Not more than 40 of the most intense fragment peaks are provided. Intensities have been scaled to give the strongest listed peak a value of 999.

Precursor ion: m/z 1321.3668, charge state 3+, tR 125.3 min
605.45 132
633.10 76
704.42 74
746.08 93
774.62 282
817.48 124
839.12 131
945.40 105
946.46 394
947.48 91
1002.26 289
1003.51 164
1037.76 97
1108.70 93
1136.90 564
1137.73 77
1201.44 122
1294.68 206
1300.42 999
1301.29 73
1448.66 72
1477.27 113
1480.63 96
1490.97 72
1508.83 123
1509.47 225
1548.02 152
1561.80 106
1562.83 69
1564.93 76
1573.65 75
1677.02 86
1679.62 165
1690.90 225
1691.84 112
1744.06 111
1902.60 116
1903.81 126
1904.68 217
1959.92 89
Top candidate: [TMTpro]-GDINIEGPSM[Oxidation]NIEGPDLNVEGPEGGLK[TMTpro]GPK[TMTpro]
Assignment confidence: 99%
Modified residues: a TMTpro tag on the N-terminus, oxidation on M10, a TMTpro tag on K27 and a TMTpro tag on K30; Molecular formula: C153[13C]21H284N38[15N]6O57S; Taxon: Homo sapiens; Measured neutral mass: 3961.079 Da
Matched peaks:
605.45 132 y3
633.10 76 y7^2
704.42 74 b4
746.08 93 y9^2
774.62 282 y10^2
817.48 124 b5
839.12 131 y11^2 or y19^3
945.40 105 none
946.46 394 b6
947.48 91 b6 13C
1002.26 289 y14^2
1003.51 164 none
1037.76 97 y4
1108.70 93 none
1136.90 564 y17^2
1137.73 77 none
1201.44 122 y18^2
1294.68 206 none
1300.42 999 none
1301.29 73 none
1448.66 72 b11
1477.27 113 none
1480.63 96 y23^2
1490.97 72 y9
1508.83 123 y24^2
1509.47 225 none
1548.02 152 y10
1561.80 106 b12
1562.83 69 b12 13C
1564.93 76 none
1573.65 75 y25^2
1677.02 86 y11
1679.62 165 b27^2
1690.90 225 b13
1691.84 112 b13 13C
1744.06 111 none
1902.60 116 none
1903.81 126 none
1904.68 217 none
1959.92 89 b16

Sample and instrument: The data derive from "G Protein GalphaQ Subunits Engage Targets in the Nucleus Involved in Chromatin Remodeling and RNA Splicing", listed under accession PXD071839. Sample origin: Homo sapiens. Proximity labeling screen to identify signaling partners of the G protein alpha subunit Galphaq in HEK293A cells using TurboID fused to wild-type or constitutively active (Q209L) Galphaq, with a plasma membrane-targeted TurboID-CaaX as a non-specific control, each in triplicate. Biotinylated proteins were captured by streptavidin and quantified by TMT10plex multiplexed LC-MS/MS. The sample: strain: HEK293A; material: cells; extract: streptavidin pulldown of biotinylated proteins; multiplexed conditions: Galphaq(Q209L)-TurboID, Galphaq(wild type)-TurboID, TurboID-CaaX control. The peptides result from digestion with trypsin. How were the spectra acquired? On Orbitrap Fusion, using CID. Expect fragment mass errors of up to 0.5 m/z.